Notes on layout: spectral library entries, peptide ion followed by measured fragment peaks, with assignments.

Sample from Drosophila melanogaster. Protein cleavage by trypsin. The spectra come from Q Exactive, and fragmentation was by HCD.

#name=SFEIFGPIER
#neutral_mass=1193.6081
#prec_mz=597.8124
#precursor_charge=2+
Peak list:
101.071   2
102.055   8 "immonium E"
110.071   6
112.087   2 "immonium R-NH3"
120.081   40 "immonium F"
127.087   1 "int. GP-CO"
129.066   1
129.102   12
130.065   3
130.086   3
136.076   16
143.082   3
143.118   1
144.081   2
147.113   5
155.081   3 "int. GP"
158.092   1 "y1-NH3"
159.092   8
159.112   5
162.091   5
166.086   2
173.128   2
175.087   2
175.119   18 "y1"
182.081   1
183.112   1
183.149   5 "int. PI-CO"
185.164   3
187.107   2
187.144   2
197.128   5
199.108   3
199.181   3
200.139   3
201.123   4
205.097   1 "int. FG"
207.113   100 "a2"
211.143   2 "int. PI"
213.160   1
215.139   12 "int. EI-CO"
217.081   2
225.124   1 "int. EI-H2O"
226.118   1
226.155   2
227.102   4
227.175   2
228.134   2
229.118   2
233.165   4 "int. IF-CO"
234.145   2
235.107   54 "b2"
240.170   2
243.134   5 "int. EI"
244.165   4
249.122   2 "int. FE-CO"
257.653   3
261.160   2 "int. IF"
268.165   2 "int. GPI"
269.123   1
277.118   6 "int. FE"
283.143   1
287.134   2 "y2-NH3"
304.161   3 "y2"
319.110   2
326.170   1
331.196   1
336.156   1 "a3"
340.188   1 "int. PIE"
346.140   2 "b3-H2O"
356.145   2
364.149   33 "b3"
370.171   1
372.188   1 "int. FEI-H2O"
387.241   2
390.202   2 "int. FEI"
397.207   1 "int. GPIE"
466.197   2
477.233   2 "b4"
480.860   1
484.185   1
493.711   2
497.274   3 "y4-NH3"
498.268   2
514.299   14 "y4"
516.283   1
516.712   2
544.278   1
554.295   5 "y9++"
566.367   1
567.371   2
571.319   45 "y5"
613.332   6
701.359   3 "y6-NH3"
718.387   70 "y6"
741.422   1
831.471   28 "y7"
910.449   2
942.502   3 "y8-H2O"
960.514   27 "y8"
1009.520   1
Probability correct: 99%

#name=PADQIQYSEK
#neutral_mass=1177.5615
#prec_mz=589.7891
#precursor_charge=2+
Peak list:
101.071   13 "immonium Q"
102.055   11 "immonium E"
110.072   27
115.087   8
120.081   14
120.212   3
125.071   6
126.055   4
128.070   7
129.066   5
129.102   100 "y1-H2O"
130.086   22 "y1-NH3"
136.076   23 "immonium Y"
141.102   43 "a2"
142.110   13
143.082   16
147.113   49 "y1"
152.081   15
153.066   12
155.081   5
159.076   4
161.092   4
169.097   32 "b2"
170.105   14
171.076   5
173.092   4
173.128   4
175.119   21
185.092   4
185.165   6
187.108   4
187.144   6
189.087   6
201.122   5
207.113   4
210.087   4
216.098   4
217.081   4
226.155   6
235.144   6
240.134   15
242.149   7
242.186   8
244.093   9
244.165   23
246.181   16
258.145   6 "y2-H2O"
276.155   5 "y2"
278.113   5
283.139   6
284.123   16 "b3"
301.150   4
309.119   4
311.171   6
315.130   5 "int. ADQ"
315.203   7
331.198   6
337.149   5
363.187   9 "y3"
367.161   4
370.170   9
371.216   5
387.201   4
408.224   4
409.228   5
412.185   11 "b4"
454.761   4
480.768   4
483.292   3
484.298   7
512.307   16
516.277   5
525.269   4 "b5"
526.251   14 "y4"
579.774   4
581.268   4 "parent-NH3++"
595.320   5
613.330   63
619.274   7
637.283   6 "y5-NH3"
651.383   4
652.383   5
653.387   5
654.305   9 "y5"
723.418   5
741.420   6
750.327   7
767.394   9 "y6"
768.388   4
775.365   7
794.460   3
795.452   4
854.511   15
876.411   8
878.418   6 "y7-NH3"
895.443   6 "y7"
934.344   12
965.425   4
1010.475   17 "y8"
1081.517   17 "y9"
Probability correct: 99%

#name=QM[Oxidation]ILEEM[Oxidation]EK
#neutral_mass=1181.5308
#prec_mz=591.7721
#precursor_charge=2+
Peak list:
101.071   19 "a1"
102.055   14 "immonium E"
110.071   25
114.055   56
115.087   6
120.081   49
129.066   5
129.102   51 "y1-H2O"
130.086   23 "y1-NH3"
130.097   4
136.076   24
139.086   5
143.081   10
147.113   38 "y1"
157.097   11
166.097   14
167.081   38
175.119   22
178.049   8
184.108   14
194.093   13
195.076   74
199.180   11
201.087   13
201.123   5
207.113   17
212.103   9 "b2-CH4SO"
213.086   7
217.097   6
221.102   6
221.128   5
226.118   5
227.175   6
231.079   5
235.107   16
240.134   8
243.134   8
253.118   5
258.090   16 "b2-H2O"
258.144   16 "y2-H2O"
259.074   100 "b2-NH3"
263.105   6
274.118   17
276.101   21 "b2"
276.155   17 "y2"
277.085   6
280.165   13
292.129   14
307.177   5
308.160   7
344.163   31
359.193   16 "y3-CH4SO"
363.202   20
371.171   8 "b3-H2O"
372.157   34 "b3-NH3"
387.199   13
388.116   10 "int. EEM[Oxidation]-H2O"
406.127   7 "int. EEM[Oxidation]"
408.672   5
423.190   20 "y3"
470.226   10
480.386   5
484.259   8 "b4-H2O"
485.251   6
488.234   15 "y4-CH4SO"
507.747   5
513.272   10
518.768   22
527.266   17
534.217   11 "y4-H2O"
541.759   5
543.295   16
544.290   6
549.301   4
550.768   61
552.231   21 "y4"
553.242   5
582.768   24 "parent-H2O++"
599.267   16
613.295   9 "b5-H2O"
617.277   28 "y5-CH4SO"
619.318   5
630.319   12
642.296   6
663.265   12 "y5-H2O"
678.342   8
681.275   46 "y5"
730.360   45 "y6-CH4SO"
742.343   9 "b6-H2O"
777.384   14
794.358   47 "y6"
816.375   8
825.381   9
829.870   4
830.366   6
843.445   35 "y7-CH4SO"
890.422   5 "y7-NH3"
907.445   28 "y7"
954.412   5
990.476   5 "y8-CH4SO"
Probability correct: 99%

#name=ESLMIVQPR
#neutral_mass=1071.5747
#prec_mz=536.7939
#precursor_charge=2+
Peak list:
101.071   4 "immonium Q"
102.055   9 "a1"
104.053   4 "immonium M"
110.072   39
115.051   5
119.049   7
120.081   30
123.044   8
126.055   3
129.102   21
130.065   7
130.086   7
136.076   71
143.082   5
143.118   3
147.044   5
147.113   10
155.081   3
156.077   4
157.061   4
159.077   3
159.092   14
159.112   3
165.055   67
167.056   4
169.133   6
170.060   3
171.076   8
173.128   40
175.119   12 "y1"
181.061   4
182.081   100
183.149   3
185.056   4
187.107   4
189.087   8 "a2"
195.089   3
197.129   3
199.071   10 "b2-H2O"
199.180   8
201.123   20
202.082   5
215.140   3
216.099   4
217.082   8 "b2"
217.136   6
221.128   4
227.175   4
235.107   6
245.131   3
251.150   3
255.145   6 "y2-NH3"
256.092   6
258.145   3
266.150   4
272.172   7 "y2"
274.102   5
281.150   8
284.160   6
299.062   13
300.117   4
302.171   6 "a3"
310.176   6
312.155   11 "b3-H2O"
314.098   5
330.166   5 "b3"
332.109   8
353.182   4
364.159   3
367.199   4
371.192   4
400.231   5 "y3"
401.130   3
415.036   4
424.218   3
433.156   8
443.193   3 "b4-H2O"
447.763   3
454.155   4
472.167   5
482.223   3
490.171   3
499.299   22 "y4"
500.233   3
555.203   5
566.371   3
573.210   4
612.383   20 "y5"
615.255   3
633.278   3
684.282   5
702.293   5
720.298   4
737.304   3
743.423   19 "y6"
755.322   7
773.331   6
856.515   3 "y7"
894.518   4
935.534   5
Probability correct: 99%